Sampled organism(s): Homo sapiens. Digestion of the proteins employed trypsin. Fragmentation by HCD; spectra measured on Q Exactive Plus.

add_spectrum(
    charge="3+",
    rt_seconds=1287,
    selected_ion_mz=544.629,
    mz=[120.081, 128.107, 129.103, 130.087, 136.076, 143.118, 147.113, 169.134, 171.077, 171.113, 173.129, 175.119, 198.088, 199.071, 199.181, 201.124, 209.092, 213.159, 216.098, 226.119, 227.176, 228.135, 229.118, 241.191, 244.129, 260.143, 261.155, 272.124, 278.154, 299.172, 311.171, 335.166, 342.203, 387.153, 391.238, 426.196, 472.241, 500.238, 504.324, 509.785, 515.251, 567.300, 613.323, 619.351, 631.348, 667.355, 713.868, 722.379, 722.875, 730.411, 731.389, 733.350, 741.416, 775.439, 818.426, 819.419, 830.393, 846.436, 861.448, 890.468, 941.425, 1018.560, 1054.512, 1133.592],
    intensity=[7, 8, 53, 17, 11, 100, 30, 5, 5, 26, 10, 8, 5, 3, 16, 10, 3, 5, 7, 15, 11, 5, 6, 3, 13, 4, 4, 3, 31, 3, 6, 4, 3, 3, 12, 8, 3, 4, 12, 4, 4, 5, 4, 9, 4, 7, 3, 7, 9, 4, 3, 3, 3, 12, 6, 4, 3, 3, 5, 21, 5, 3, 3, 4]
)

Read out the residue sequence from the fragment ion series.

For the precursor at m/z 544.629 in charge state 3+, the neutral mass is 1630.865 Da.

y series, read from the C-terminus, beginning at water plus a proton (19.018):
y1 147.113: +128.095 = K
y2 278.154: +131.041 = M
y3 391.238: +113.084 = L/I
y4 504.324: +113.086 = L/I
y5 619.351: +115.027 = D
y(n) 775.439: +156.088 = a gap that may be R, or G + V (this step gives no order)
y(n) 890.468: +115.029 = tentatively D
y(n) 1018.560: +128.092 = K
y(n) 1133.592: +115.032 = D
Delta mass, final y ion to intact peptide (MH+): 498.28 = a gap, not read here

Stepping through the b ions from the N-terminus, beginning from a proton (1.007):
b2 171.113: +170.106 = a gap that may be A + V, or G + L/I (this step gives no order)
b3 299.172: +128.059 = Q

The complement of y 1133.592 lies 200.12 from b 299.172: a gap that may be L/I + S, or T + V (this step gives no order)

Sequence with mass gaps: [gap 170.106]Q[gap 200.12]DK[gap 115.029][gap 156.088]DLLMK. Mass does not tell L from I, so L stands for either.

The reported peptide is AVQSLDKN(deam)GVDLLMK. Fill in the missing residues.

The gap of 170.106 is AV, calculated 170.106.
The gap of 200.12 is SL, calculated 200.116.
The gap of 115.029 is N(deam), calculated 115.027.
The gap of 156.088 is GV, calculated 156.090.
Total: 1630.860 Da calculated, 1630.865 Da from the precursor.

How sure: 99%
Fragment matches: y1-18 129.10, y1-17 130.09, a2 143.12, y1 147.11, b2 171.11, SL-28 internal 173.13, QS-18 internal 198.09, LL-28 internal 199.18, SL internal 201.12, QS internal 216.10, LL internal 227.18, VQ internal 228.14, LD internal 229.12, DK internal 244.13, y2-18 260.14, N(deam)GV internal 272.12, y2 278.15, b3 299.17, DLL internal 342.20, N(deam)GVD internal 387.15, y3 391.24, LDKN(deam) internal 472.24, y4 504.32, y9^2 509.79, y10^2 567.30, y5 619.35, y12^2 667.36, y13-18^2 722.38, y13-17^2 722.88, y13^2 731.39, y7 775.44, y8 890.47, y9 1018.56, y10 1133.59